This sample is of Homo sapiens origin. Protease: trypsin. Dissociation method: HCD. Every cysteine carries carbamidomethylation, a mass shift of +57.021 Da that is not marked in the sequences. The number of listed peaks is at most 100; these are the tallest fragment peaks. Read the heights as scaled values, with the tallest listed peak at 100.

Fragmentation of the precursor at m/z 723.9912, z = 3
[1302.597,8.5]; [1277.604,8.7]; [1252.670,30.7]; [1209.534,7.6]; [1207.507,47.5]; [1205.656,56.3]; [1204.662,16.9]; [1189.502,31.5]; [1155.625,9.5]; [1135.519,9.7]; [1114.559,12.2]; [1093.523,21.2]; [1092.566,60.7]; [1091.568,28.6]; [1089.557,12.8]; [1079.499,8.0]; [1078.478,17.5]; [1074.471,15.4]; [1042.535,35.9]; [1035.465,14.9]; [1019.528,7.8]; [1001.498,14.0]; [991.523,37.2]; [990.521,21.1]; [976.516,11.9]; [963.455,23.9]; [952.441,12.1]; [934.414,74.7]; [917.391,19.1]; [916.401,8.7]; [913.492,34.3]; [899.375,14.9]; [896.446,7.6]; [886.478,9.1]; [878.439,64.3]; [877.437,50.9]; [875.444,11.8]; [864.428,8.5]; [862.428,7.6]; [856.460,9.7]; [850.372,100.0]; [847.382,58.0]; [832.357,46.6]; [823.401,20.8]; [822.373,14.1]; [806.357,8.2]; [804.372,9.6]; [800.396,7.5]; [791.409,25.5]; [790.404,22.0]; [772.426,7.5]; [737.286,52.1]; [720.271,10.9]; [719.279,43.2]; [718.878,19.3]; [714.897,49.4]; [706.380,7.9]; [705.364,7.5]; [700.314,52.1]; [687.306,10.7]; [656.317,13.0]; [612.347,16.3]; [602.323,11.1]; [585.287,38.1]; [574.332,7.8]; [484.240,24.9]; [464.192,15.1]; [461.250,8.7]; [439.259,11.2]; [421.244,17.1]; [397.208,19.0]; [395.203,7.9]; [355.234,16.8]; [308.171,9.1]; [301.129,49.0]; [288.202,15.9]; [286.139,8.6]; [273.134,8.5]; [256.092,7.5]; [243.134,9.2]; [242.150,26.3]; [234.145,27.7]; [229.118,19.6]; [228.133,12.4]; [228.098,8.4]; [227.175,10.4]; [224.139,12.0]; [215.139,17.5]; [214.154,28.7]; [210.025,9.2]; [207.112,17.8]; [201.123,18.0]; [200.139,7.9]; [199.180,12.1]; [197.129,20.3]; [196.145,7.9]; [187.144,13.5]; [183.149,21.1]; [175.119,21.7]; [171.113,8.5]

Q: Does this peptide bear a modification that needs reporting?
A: Yes, namely deamidation on N4.

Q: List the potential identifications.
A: YHYN[Deamidated]GTLLDGTSFDTSYSK (0.99)

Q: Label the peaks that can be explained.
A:
* 234.145 = y2
* 397.208 = y3
* 484.240 = y4
* 585.287 = y5
* 700.314 = y6
* 847.382 = y7
* 934.414 = y8
* 1035.465 = y9
* 1207.507 = y11
* 301.129 = b2
* 464.192 = b3
* 737.286 = b6
* 850.372 = b7
* 963.455 = b8
* 1078.478 = b9
* 916.401 = y8-H2O
* 917.391 = y8-NH3
* 1074.471 = y10-H2O
* 1189.502 = y11-H2O
* 719.279 = b6-H2O
* 832.357 = b7-H2O
* 273.134 = a2
* 822.373 = a7
* 286.139 = internal LDG

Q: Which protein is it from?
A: Peptidyl-prolyl cis-trans isomerase FKBP10 (FKBP10, Q96AY3), residues 179 to 197.

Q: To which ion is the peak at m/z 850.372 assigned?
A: m/z 850.372 represents b7, namely the first 7 residues (YHYNGTL), charge 1+.

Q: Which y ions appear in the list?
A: y2, y3, y4, y5, y6, y7, y8, y9 and y11.